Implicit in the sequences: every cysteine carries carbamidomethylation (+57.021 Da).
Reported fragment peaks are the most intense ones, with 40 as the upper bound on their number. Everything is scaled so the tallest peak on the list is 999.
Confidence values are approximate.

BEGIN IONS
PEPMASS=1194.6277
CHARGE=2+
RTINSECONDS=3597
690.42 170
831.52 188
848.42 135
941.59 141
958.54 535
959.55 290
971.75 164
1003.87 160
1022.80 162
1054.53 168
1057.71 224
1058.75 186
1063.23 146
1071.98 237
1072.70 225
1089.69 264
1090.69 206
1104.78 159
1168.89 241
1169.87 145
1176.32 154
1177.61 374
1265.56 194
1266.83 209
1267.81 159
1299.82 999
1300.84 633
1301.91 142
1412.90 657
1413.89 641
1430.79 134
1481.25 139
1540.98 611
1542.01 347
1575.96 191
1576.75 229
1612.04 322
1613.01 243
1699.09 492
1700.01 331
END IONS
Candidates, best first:
* FDIANESAQLNQVEEELIVVK, probable, 90%
Modifications: none | Formula: C105H170N26O37 | Precursor mass error: +7.9 ppm | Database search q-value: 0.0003 | From protein: ATP synthase subunit delta (atpH, P37811) | Location: 15-35 | Protein's organism: Bacillus subtilis | Cleavage: one end was not made by the enzyme | Stretches of unproven order: F1-A4, N5-E6, N11-Q12, E14-K21
Marked peaks: 690.42 (b6) | 831.52 (b8-NH3) | 848.42 (b8) | 941.59 (y8-NH3) | 958.54 (b9-H2O or y8) | 971.75 (y17++) | 1057.71 (y9) | 1058.75 (y9 iso1) | 1089.69 (b10) | 1090.69 (b10 iso1) | 1299.82 (y11) | 1300.84 (y11 iso1) | 1412.90 (y12) | 1413.89 (y12 iso1) | 1430.79 (b13) | 1540.98 (y13) | 1542.01 (y13 iso1) | 1612.04 (y14) | 1613.01 (y14 iso1) | 1699.09 (y15) | 1700.01 (y15 iso1)

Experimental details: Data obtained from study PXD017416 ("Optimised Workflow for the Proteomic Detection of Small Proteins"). The specimen is from Bacillus subtilis subsp. subtilis str. 168. Sample conditions: strain: 168 trp+; material: cells (intracellular proteins); extract: Arg-C digest; method: LTQ Orbitrap Elite, CID. For these spectra the fragmentation method was CID. Fragment m/z values are accurate only to about 0.5.